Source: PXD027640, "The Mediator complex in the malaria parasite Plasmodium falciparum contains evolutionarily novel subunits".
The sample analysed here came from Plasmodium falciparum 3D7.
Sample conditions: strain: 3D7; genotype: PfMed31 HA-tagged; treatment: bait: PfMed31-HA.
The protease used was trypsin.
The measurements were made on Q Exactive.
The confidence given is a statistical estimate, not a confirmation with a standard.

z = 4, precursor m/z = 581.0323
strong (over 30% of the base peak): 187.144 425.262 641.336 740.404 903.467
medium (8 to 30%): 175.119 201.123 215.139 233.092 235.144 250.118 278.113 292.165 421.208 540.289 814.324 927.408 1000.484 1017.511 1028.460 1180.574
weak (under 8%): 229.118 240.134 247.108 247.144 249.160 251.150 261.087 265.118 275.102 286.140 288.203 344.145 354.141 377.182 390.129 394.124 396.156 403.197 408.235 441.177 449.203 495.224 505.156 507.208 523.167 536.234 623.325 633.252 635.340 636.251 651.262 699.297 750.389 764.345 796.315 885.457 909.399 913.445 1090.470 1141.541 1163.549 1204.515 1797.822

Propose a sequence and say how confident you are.
TLYKEYDDLYNYVTDHLR
Confidence: firm, 99%

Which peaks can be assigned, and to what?
y1 at 175.119; a2 at 187.144; int VT at 201.123; b2 at 215.139; int DL at 229.118; int YN-28 at 250.118; int HL at 251.150; int YN at 278.113; y2 at 288.203; int YK at 292.165; int DDL at 344.145; int TDH at 354.141; int NYV at 377.182; int YDD at 394.124; int YKE-18 at 403.197; y3-17 at 408.235; int YKE at 421.208; y3 at 425.262; int YNY at 441.177; int YDDL at 507.208; int EYDD at 523.167; int KEYD at 536.234; y4 at 540.289; y5-18 at 623.325; b5 at 635.340; y5 at 641.336; y6 at 740.404; y7-18 at 885.457; y7 at 903.467; y8-17 at 1000.484; y8 at 1017.511; b8 at 1028.460; b9 at 1141.541; y9-17 at 1163.549; y9 at 1180.574; y14-18 at 1797.822

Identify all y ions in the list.
y1, y2, y3, y4, y5, y6, y7, y8 and y9.

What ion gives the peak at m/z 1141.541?
The signal at m/z 1141.541 is annotated b9: the first 9 residues (TLYKEYDDL), charge 1+.